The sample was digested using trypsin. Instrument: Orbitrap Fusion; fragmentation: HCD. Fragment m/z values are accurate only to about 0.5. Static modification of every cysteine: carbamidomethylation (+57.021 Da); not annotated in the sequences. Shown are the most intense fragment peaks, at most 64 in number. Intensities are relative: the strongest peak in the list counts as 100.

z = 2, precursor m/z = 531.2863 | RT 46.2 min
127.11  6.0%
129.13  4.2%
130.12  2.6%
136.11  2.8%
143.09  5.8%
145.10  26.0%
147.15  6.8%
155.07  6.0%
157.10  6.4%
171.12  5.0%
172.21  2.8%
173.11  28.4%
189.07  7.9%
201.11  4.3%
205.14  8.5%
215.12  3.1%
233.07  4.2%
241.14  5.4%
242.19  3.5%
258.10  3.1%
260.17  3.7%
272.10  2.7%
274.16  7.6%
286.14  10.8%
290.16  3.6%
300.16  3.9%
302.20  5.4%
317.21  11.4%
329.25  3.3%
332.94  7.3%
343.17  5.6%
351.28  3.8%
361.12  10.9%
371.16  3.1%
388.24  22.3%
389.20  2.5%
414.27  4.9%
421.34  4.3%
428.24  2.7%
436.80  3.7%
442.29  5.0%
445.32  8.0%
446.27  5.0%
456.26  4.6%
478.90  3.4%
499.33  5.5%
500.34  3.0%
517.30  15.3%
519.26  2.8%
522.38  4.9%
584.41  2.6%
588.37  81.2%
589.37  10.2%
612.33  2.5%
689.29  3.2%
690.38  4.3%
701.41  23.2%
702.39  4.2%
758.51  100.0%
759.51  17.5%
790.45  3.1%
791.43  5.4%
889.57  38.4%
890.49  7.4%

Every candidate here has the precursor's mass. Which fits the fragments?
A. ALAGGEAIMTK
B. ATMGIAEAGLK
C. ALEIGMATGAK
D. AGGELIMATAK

B

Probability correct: 99%
Peaks accounted for:
147.15 y1+
260.17 y2+
317.21 y3+
388.24 y4+
517.30 y5+
588.37 y6+
701.41 y7+
758.51 y8+
889.57 y9+
173.11 b2+
361.12 b4+
129.13 y1-H2O+
300.16 y3-NH3+
499.33 y5-H2O+
155.07 b2-H2O+
286.14 b3-H2O+
343.17 b4-H2O+
456.26 b5-H2O+
145.10 a2+
389.20 y4+ isotope
589.37 y6+ isotope
702.39 y7+ isotope
759.51 y8+ isotope
890.49 y9+ isotope